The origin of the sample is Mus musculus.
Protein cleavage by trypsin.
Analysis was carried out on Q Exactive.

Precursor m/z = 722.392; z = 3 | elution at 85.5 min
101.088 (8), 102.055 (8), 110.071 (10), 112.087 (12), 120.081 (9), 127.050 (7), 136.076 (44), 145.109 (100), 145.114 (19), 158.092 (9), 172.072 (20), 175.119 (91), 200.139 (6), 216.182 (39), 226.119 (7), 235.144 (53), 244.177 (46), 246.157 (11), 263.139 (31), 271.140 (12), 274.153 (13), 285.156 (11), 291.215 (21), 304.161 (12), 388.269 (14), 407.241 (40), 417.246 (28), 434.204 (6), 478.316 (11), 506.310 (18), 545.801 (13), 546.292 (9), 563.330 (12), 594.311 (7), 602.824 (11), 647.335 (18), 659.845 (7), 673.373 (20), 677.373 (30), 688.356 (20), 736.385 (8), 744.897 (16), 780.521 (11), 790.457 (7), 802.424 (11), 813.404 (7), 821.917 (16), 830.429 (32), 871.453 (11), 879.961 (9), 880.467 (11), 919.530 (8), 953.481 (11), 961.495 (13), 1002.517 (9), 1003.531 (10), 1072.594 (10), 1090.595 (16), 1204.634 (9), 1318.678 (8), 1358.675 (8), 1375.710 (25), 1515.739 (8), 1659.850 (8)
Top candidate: (itraq4)-VYVGNLGNNGNK(itraq4)TELER
Certainty: 0.99
Mods: an iTRAQ 4-plex tag on the N-terminus and an iTRAQ 4-plex tag on K12; Formula: C87[13C]6H153N27[15N]2O30; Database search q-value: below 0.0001; Species: Mus musculus
Matched peaks: 145.109 -> whole tag, 175.119 -> y1, 235.144 -> int YV-CO, 244.177 -> b1, 136.076 -> imm Y, 407.241 -> b2, 216.182 -> a1, 830.429 -> y14^2, 263.139 -> int YV, 677.373 -> b5, 417.246 -> y3, 1375.710 -> y11, 172.072 -> int GN, 688.356 -> y11^2, 506.310 -> b3, 647.335 -> y5, 1090.595 -> y8, 744.897 -> y12^2, 821.917 -> y14-NH3^2, 961.495 -> y16^2, 545.801 -> y8^2, 304.161 -> y2, 271.140 -> int VGN, 563.330 -> b4, 112.087 -> imm R-NH3, 602.824 -> y9^2, 285.156 -> int GNL, 871.453 -> y15-NH3^2, 880.467 -> y15^2 iso1, 478.316 -> a3, 1072.594 -> y8-H2O, 158.092 -> y1-NH3, 1204.634 -> y9, 546.292 -> y4, 879.961 -> y15^2, 1659.850 -> y14, 919.530 -> y6, 736.385 -> y12-NH3^2, 1318.678 -> y10, 1358.675 -> y11-NH3, 102.055 -> imm E, 659.845 -> y10^2, 594.311 -> y9-NH3^2, 790.457 -> b6, 434.204 -> int YVGN